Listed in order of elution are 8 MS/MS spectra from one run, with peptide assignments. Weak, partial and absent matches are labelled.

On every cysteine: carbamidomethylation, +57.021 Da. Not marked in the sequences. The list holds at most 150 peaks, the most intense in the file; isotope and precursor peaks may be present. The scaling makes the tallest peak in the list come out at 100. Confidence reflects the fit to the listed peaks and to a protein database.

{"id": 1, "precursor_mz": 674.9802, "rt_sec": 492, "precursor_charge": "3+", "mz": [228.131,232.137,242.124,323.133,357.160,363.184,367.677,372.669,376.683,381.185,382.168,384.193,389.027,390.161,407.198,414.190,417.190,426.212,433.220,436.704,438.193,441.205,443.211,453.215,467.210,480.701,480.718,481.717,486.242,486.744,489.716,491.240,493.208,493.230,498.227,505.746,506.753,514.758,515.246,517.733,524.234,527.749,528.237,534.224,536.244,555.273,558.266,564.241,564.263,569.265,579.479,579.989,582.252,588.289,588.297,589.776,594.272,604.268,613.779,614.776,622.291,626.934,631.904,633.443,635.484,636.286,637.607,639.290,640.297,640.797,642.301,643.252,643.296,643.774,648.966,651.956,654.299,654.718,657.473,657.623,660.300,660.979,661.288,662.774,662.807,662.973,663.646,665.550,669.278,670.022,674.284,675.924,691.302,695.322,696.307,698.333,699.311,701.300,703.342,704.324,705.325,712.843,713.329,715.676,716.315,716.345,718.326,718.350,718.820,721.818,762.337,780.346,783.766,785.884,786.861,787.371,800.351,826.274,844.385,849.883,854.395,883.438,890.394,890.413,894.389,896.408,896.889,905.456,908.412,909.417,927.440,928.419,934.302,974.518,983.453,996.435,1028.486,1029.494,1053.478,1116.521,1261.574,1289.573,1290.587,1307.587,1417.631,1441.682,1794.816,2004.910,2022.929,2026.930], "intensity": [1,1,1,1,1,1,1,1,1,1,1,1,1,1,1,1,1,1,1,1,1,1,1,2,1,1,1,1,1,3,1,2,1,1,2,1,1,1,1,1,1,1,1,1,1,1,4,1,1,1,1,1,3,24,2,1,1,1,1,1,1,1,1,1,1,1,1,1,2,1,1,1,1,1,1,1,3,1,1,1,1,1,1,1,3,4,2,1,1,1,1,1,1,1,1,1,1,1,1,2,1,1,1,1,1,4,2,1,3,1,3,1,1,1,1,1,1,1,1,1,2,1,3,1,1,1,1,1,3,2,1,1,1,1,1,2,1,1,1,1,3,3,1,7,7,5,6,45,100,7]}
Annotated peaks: 2022.929 -> precursor, 588.289 -> y5, 1417.631 -> b14-H2O, 1307.587 -> b13, 1794.816 -> y17, 1441.682 -> y14, 716.345 -> y6, 558.266 -> y11 2+, 654.299 -> b13 2+, 908.412 -> b8, 582.252 -> b5, 1289.573 -> b13-H2O, 762.337 -> b7-H2O, 890.394 -> b8-H2O, 453.215 -> b4, 498.227 -> b9 2+, 909.417 -> b8 M+1, 491.240 -> y4, 854.395 -> y16 2+, 718.326 -> b14 2+, 613.779 -> y12-NH3 2+, 622.291 -> y12 2+, 564.241 -> b5-H2O, 699.311 -> y6-NH3, 896.408 -> b17 2+, 517.733 -> b10-H2O 2+, 514.758 -> y10 2+, 232.137 -> y2, 363.184 -> y3, 1029.494 -> y10 M+1, 1028.486 -> y10, 780.346 -> b7, 489.716 -> b9-NH3 2+, 486.242 -> y9 2+, 661.288 -> b6-H2O, 505.746 -> y10-H2O 2+, 357.160 -> int(PQM), 1290.587 -> b13-H2O M+1, 712.843 -> y14-NH3 2+
Leading candidate: EVSHEPTQSGAT[-18.0106]TQPQMGR
Reliability: 0.35
Next best: EVSHEPTQSGATT[-18.0106]QPQMGR, 0.35; EVSHEPTQS[-18.0106]GATTQPQMGR, 0.10
The peaks do not settle the modification site.

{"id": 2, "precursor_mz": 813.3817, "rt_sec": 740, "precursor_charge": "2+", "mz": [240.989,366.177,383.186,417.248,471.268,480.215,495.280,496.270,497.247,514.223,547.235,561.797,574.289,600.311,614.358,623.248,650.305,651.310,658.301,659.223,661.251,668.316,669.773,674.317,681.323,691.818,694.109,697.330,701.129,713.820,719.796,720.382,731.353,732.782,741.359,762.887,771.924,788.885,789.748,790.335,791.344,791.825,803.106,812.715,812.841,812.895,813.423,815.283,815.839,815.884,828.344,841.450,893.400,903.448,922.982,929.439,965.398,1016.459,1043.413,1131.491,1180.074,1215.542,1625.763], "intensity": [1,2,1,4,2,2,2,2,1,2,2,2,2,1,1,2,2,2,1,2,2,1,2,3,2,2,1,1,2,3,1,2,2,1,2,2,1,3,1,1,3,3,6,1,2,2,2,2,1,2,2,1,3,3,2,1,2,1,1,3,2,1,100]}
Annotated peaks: 1625.763 -> precursor, 1131.491 -> y10, 495.280 -> b4, 471.268 -> y4, 697.330 -> b6, 929.439 -> y8, 600.311 -> y5, 1016.459 -> y9
Leading candidate: IMHLDSVN[+0.9840]DEPAQR
Reliability: 0.65
Next best: -

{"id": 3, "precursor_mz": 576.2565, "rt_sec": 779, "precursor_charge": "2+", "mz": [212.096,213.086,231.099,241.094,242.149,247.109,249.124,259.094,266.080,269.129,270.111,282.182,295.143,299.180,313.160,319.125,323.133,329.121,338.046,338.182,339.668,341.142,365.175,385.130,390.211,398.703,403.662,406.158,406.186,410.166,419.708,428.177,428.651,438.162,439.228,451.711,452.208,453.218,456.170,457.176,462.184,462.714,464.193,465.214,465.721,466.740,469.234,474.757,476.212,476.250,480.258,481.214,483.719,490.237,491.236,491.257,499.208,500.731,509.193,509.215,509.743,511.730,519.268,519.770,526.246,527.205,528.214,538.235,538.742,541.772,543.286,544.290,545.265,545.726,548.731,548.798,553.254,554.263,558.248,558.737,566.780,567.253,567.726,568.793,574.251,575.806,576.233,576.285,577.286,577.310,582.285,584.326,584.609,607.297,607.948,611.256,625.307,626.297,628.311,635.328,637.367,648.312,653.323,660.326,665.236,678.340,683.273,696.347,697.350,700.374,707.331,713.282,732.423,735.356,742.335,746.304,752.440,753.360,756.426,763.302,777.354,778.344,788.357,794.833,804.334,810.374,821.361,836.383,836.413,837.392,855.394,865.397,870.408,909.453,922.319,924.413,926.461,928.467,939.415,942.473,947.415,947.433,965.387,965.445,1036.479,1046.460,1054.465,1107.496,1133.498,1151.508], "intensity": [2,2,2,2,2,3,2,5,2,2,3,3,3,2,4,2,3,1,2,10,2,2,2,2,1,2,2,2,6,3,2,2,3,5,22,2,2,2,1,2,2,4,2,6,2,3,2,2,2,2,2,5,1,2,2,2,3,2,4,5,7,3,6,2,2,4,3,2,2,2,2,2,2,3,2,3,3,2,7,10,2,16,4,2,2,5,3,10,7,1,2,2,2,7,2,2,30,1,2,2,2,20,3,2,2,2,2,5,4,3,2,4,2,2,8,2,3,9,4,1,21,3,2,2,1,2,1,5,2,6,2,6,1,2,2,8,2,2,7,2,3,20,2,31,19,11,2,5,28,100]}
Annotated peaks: 1151.508 -> precursor, 965.445 -> y8, 625.307 -> y4, 439.228 -> y3, 947.433 -> y8-H2O, 1036.479 -> y9, 567.253 -> precursor-H2O 2+, 338.182 -> y2, 753.360 -> y6, 607.297 -> y4-H2O, 509.743 -> y9-H2O 2+, 837.392 -> y7-NH3, 696.347 -> y5, 438.162 -> b5-H2O, 527.205 -> b6, 697.350 -> y5 M+1, 713.282 -> b7, 509.193 -> b6-H2O, 270.111 -> a3, 735.356 -> y6-H2O, 428.177 -> a5, 339.668 -> y5-H2O 2+, 678.340 -> y5-H2O, 836.413 -> y7-H2O, 341.142 -> int(AE[-18.0106]TG), 456.170 -> b5
Leading candidate: DAE[-18.0106]TGAWTYR
Reliability: 0.55
Next best: DAET[-18.0106]GAWTYR, 0.35
The peaks do not settle the modification site.

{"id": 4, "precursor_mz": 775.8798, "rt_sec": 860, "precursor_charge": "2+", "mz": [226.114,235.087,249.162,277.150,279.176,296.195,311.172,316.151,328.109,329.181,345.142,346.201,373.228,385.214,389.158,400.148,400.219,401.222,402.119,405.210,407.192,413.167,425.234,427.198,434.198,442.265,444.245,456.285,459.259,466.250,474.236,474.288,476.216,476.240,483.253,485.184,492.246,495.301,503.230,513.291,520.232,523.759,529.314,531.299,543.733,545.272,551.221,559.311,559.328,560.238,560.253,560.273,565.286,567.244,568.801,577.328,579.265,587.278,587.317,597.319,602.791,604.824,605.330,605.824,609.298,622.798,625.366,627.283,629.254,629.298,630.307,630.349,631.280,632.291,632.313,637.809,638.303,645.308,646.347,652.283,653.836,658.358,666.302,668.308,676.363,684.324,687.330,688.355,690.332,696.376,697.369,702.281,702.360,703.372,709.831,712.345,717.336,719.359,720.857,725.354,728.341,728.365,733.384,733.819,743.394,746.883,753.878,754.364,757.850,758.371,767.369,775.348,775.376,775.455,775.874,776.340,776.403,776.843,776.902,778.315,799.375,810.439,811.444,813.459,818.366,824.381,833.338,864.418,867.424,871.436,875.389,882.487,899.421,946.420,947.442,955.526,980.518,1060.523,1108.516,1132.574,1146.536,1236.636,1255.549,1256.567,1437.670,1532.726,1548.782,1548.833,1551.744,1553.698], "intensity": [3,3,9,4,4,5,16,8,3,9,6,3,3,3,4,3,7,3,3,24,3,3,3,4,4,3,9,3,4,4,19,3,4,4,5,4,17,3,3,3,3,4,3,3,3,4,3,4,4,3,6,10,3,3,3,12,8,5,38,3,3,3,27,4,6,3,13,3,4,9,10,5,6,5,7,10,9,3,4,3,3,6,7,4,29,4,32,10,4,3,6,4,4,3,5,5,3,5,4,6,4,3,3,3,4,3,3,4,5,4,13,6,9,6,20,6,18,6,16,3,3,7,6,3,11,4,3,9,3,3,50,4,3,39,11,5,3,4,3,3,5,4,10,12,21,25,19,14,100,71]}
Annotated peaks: 875.389 -> y9, 946.420 -> y10, 587.317 -> b5-H2O, 687.330 -> y7, 676.363 -> b6, 605.330 -> b5, 405.210 -> b3, 1437.670 -> y14, 775.874 -> precursor 2+, 474.236 -> b4-H2O, 492.246 -> b4, 311.172 -> int(QSI-H2O), 767.369 -> precursor-NH3 2+, 1256.567 -> y13-H2O, 577.328 -> a5, 818.366 -> y8, 637.809 -> y13 2+, 630.307 -> y6, 329.181 -> int(QSI), 444.245 -> y4, 249.162 -> a2, 864.418 -> b8, 629.298 -> y13-NH3 2+, 316.151 -> y3, 400.219 -> int(QSIA), 658.358 -> b6-H2O, 609.298 -> b12-H2O 2+, 1146.536 -> y12, 702.360 -> b14 2+, 277.150 -> b2, 401.222 -> int(QSIA) M+1, 733.384 -> b7
Leading candidate: LYQSIAGMGADKPAE
Reliability: 0.99
Next best: -
Mods: none
Share of listed intensity explained: 40%

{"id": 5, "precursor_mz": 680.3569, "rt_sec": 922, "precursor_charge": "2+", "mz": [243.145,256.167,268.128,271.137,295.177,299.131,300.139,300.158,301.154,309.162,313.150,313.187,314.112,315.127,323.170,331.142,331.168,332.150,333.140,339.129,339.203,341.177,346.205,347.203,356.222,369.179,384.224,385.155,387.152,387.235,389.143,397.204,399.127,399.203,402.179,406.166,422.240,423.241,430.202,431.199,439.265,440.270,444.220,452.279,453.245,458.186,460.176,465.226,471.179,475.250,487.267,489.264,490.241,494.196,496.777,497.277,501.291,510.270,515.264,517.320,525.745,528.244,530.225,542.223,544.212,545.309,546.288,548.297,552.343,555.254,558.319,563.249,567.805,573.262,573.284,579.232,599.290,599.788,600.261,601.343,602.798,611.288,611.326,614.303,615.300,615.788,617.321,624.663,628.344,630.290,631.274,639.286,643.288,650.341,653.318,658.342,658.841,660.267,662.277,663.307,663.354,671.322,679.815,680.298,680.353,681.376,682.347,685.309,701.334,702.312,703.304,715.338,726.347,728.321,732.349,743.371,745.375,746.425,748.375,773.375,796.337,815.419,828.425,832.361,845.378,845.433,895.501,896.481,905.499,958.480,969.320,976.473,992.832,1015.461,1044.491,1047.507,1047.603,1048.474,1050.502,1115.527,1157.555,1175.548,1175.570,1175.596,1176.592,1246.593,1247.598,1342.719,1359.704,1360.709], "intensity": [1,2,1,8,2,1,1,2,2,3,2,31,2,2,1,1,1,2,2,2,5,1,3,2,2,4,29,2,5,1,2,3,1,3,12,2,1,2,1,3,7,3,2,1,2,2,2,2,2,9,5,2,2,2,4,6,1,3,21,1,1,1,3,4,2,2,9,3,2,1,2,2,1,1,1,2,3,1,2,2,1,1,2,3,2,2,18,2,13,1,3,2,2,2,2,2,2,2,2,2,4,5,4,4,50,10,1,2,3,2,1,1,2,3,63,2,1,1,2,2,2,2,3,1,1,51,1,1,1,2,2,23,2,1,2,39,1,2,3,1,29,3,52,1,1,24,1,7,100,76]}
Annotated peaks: 732.349 -> y8, 1175.570 -> y12, 845.433 -> y9, 1047.507 -> y11, 313.187 -> b3, 1157.555 -> y12-H2O, 384.224 -> b4, 1246.593 -> y13, 976.473 -> y10, 515.264 -> b5, 617.321 -> y7, 628.344 -> b6, 402.179 -> int(AQAM), 546.288 -> y6, 475.250 -> y5, 271.137 -> int(AQA), 387.152 -> int(DAAE), 487.267 -> a5, 346.205 -> y4, 309.162 -> y7 2+, 726.347 -> b7-NH3, 743.371 -> b7, 611.326 -> b6-NH3, 295.177 -> b3-H2O, 300.158 -> y7-H2O 2+, 1247.598 -> y13 M+1, 331.142 -> int(QAM)
Leading candidate: IAQAMIDAAEAAGK
Reliability: 0.90
Next best: -
Mods: none
Share of listed intensity explained: 48%

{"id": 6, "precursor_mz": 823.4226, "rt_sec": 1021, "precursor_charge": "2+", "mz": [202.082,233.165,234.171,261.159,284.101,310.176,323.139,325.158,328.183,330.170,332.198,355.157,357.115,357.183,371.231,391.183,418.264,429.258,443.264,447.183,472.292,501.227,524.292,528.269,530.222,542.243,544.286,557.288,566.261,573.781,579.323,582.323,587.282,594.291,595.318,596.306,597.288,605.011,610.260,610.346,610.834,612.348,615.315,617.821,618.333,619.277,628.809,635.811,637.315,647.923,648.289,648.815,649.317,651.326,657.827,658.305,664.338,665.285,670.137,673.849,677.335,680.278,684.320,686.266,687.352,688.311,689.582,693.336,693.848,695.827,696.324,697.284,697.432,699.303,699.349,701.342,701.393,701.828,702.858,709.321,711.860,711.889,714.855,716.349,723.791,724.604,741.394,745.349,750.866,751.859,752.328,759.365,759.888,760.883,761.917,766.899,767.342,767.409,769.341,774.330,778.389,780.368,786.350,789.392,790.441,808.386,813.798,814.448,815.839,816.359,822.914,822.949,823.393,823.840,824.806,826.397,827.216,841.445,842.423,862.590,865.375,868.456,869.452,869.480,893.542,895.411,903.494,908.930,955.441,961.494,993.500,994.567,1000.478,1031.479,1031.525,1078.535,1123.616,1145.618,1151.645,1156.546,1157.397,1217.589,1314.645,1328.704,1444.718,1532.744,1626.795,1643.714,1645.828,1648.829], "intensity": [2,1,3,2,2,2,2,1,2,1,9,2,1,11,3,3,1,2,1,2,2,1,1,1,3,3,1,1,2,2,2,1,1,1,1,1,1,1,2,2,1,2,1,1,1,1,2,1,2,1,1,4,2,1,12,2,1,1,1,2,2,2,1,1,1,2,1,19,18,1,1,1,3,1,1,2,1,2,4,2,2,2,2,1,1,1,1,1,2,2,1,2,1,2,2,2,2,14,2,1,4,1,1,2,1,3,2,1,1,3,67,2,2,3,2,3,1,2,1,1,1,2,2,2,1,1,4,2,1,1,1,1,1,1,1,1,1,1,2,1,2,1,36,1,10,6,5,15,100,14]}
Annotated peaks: 1645.828 -> precursor, 1314.645 -> y12, 693.336 -> y13 2+, 767.409 -> y7, 657.827 -> y12 2+, 332.198 -> b3, 648.815 -> y12-H2O 2+, 778.389 -> b7, 429.258 -> b4, 261.159 -> b2, 649.317 -> y12-H2O 2+ M+1, 868.456 -> y8, 869.452 -> y8 M+1, 573.781 -> y10 2+, 233.165 -> a2, 615.315 -> b6, 596.306 -> y5-NH3, 1217.589 -> y11, 1031.525 -> y9
Leading candidate: FIAPADYTPGSHLTR
Reliability: 0.95
Next best: -
Mods: none
Share of listed intensity explained: 39%

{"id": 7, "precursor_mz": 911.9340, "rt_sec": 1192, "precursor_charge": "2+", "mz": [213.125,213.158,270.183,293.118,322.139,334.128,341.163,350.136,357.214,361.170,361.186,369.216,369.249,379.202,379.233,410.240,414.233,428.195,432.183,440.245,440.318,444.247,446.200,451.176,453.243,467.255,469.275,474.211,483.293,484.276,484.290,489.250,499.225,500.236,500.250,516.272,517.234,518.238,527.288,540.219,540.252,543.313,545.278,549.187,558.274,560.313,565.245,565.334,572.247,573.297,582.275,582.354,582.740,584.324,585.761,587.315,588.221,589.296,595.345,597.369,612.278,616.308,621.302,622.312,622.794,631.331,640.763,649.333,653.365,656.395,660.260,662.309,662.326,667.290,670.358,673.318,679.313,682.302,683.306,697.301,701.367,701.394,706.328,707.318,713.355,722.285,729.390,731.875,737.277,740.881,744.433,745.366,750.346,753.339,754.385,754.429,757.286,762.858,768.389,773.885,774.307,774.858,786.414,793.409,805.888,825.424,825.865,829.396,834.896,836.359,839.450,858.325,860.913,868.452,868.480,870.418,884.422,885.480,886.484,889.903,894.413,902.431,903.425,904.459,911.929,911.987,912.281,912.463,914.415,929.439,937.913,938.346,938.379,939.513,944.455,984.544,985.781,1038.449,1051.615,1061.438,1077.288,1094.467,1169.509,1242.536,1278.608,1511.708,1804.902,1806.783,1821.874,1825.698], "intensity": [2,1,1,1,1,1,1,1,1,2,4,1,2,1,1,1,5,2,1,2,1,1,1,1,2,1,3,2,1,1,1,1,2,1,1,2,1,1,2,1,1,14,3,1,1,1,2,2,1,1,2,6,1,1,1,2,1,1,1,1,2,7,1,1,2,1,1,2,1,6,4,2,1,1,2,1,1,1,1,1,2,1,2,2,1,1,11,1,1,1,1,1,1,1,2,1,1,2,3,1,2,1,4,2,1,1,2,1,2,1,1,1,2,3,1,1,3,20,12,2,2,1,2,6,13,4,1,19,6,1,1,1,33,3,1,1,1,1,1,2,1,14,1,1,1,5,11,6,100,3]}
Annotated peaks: 938.379 -> y8, 885.480 -> b10, 1094.467 -> y10, 911.929 -> precursor 2+, 886.484 -> b10 M+1, 729.390 -> b8, 616.308 -> b7, 414.233 -> b5, 786.414 -> b9, 361.186 -> y3, 660.260 -> y6-H2O, 545.278 -> b6, 903.425 -> precursor-NH3 2+, 753.339 -> y14-NH3 2+, 701.394 -> a8
Leading candidate: VGGSLMALGVPYDSDEGR
Reliability: 0.80
Next best: -

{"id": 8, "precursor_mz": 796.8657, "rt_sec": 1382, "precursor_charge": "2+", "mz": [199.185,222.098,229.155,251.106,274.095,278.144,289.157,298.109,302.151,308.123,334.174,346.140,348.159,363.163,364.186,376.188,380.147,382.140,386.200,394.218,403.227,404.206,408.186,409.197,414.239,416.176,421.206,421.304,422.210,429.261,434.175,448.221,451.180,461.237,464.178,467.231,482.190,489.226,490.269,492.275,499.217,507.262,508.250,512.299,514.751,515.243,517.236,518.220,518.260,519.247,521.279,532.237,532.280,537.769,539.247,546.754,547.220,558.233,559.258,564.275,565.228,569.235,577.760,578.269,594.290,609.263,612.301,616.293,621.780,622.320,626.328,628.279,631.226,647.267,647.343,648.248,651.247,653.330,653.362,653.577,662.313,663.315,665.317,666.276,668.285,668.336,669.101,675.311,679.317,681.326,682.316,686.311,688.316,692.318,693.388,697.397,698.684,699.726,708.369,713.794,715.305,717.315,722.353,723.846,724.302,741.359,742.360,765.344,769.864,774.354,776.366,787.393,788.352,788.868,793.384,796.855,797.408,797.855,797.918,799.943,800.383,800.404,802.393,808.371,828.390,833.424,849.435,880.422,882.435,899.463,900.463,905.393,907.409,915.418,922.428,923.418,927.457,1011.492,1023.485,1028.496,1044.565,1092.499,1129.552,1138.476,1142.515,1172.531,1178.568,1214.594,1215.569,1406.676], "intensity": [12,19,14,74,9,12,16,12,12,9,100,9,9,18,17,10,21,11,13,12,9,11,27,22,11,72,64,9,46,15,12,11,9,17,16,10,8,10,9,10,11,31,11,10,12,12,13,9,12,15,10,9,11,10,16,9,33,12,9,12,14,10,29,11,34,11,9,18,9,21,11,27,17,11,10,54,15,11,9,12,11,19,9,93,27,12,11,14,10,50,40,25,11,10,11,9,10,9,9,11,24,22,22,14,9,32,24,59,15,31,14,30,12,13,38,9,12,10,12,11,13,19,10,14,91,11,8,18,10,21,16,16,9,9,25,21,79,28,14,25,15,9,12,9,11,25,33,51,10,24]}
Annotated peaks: 334.174 -> b3, 666.276 -> y6, 828.390 -> b7, 927.457 -> b8, 251.106 -> y2, 416.176 -> int(TNAE), 421.206 -> b4, 765.344 -> y7, 681.326 -> b6, 547.220 -> y5-H2O, 507.262 -> int(PYFV), 1028.496 -> b9, 1172.531 -> y10, 722.353 -> int(PYFVTN), 899.463 -> a8, 380.147 -> y3, 663.315 -> b6-H2O, 364.186 -> int(YLS), 461.237 -> int(YLSP), 900.463 -> a8 M+1, 565.228 -> y5, 386.200 -> int(VTNA), 518.260 -> b5, 788.352 -> precursor-NH3 2+, 653.330 -> a6, 451.180 -> y4, 490.269 -> a5
Leading candidate: GYLSPYFVTNAETM
Reliability: 0.99
Next best: -
Mods: none
Share of listed intensity explained: 35%

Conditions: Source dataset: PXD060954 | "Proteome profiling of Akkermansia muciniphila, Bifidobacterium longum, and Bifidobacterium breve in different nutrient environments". Sample from Akkermansia muciniphila ATCC BAA-835. Recorded for this sample: strain: ATCC BAA-835; treatment: monoculture; medium: BHI base medium; material: cell pellet; time: 24 h. The peptides result from digestion with trypsin. Tandem mass spectra were obtained on timsTOF Pro.